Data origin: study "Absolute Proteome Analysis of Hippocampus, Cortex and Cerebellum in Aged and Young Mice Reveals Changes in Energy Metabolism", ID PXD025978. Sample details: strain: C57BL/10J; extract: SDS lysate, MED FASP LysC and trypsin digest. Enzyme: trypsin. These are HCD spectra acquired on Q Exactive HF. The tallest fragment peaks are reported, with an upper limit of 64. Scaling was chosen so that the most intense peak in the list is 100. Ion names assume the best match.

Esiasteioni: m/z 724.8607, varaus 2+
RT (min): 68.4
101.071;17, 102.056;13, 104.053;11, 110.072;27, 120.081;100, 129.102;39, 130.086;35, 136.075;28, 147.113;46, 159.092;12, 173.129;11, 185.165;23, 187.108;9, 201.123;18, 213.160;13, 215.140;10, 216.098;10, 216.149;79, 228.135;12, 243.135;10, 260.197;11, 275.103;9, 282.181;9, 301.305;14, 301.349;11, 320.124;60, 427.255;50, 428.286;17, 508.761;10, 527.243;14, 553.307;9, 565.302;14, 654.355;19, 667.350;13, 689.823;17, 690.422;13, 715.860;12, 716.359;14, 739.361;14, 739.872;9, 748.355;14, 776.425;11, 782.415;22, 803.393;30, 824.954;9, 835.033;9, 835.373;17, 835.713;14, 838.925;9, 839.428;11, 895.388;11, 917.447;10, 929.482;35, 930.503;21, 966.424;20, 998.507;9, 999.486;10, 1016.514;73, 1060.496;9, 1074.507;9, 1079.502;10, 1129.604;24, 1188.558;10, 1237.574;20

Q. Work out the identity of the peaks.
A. Q immonium (101.071), F immonium (120.081), y1-H2O (129.102), y1-NH3 (130.086), Y immonium (136.075), y1 (147.113), internal LS-CO (173.129), internal LS (201.123), b3 (320.124), y8 2+ (508.761), y4 (553.307), y9 2+ (565.302), y5 (654.355), y11 2+ (667.350), precursor-H2O 2+ (715.860), precursor-H2O 2+ M+1 (716.359), y6 (782.415), y7 (929.482), b9-NH3 (966.424), y8-H2O (998.507), y8-NH3 (999.486), y8 (1016.514), y9 (1129.604)

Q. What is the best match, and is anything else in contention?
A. DGFLSFQTSRYK
Chance of being right: 99%